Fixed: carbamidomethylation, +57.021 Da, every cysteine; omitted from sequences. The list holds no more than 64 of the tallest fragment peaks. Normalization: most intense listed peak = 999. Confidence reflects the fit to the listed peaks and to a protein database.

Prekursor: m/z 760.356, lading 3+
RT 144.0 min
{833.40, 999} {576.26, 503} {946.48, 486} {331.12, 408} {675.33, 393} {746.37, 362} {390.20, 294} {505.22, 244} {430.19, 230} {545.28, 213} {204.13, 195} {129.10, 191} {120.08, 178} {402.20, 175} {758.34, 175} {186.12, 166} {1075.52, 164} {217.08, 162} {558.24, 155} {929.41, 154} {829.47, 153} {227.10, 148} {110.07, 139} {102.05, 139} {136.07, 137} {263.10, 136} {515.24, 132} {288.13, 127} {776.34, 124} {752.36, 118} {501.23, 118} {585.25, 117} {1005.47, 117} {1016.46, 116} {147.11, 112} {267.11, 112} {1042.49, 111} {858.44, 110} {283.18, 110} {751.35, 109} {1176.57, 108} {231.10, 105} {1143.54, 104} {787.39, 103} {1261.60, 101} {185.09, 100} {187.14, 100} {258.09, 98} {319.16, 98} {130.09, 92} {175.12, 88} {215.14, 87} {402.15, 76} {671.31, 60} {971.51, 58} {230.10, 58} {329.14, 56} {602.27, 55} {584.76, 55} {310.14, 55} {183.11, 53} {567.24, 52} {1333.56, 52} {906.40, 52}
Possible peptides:
* TDNVATSSPETTEISAVADAN[Deamidated]GK, probability 0.99
PTMs: deamidation on N21 | Chemical formula: C92H151N25O42 | Monoisotopic mass: 2278.0448 Da | Explained intensity: 66% | From protein: Breast carcinoma-amplified sequence 1 (BCAS1, O75363) | Location: 56-78 | Protein's organism: Homo sapiens
Ion assignments: 102.05 is immonium E | 129.10 is y1-H2O | 130.09 is y1-NH3 | 147.11 is y1 | 185.09 is internal-SP | 186.12 is y2-H2O | 204.13 is y2 | 217.08 is b2 | 227.10 is internal-PE | 231.10 is internal-ET | 319.16 is y3 | 329.14 is internal-DNV | 331.12 is b3 | 390.20 is y4 | 430.19 is b4 | 501.23 is b5 | 505.22 is y5 | 558.24 is y6-H2O | 576.26 is y6 | 585.25 is b6-NH3 | 602.27 is b6 | 671.31 is b7-H2O | 675.33 is y7 | 746.37 is y8 | 752.36 is y15^2 | 758.34 is b8-H2O | 776.34 is b8 | 833.40 is y9 | 946.48 is y10 | 1075.52 is y11 | 1176.57 is y12 | 1333.56 is b13

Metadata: The sample was sourced from Homo sapiens. Recorded for this sample: fraction: 04. The protease used was trypsin. Acquired with HCD fragmentation.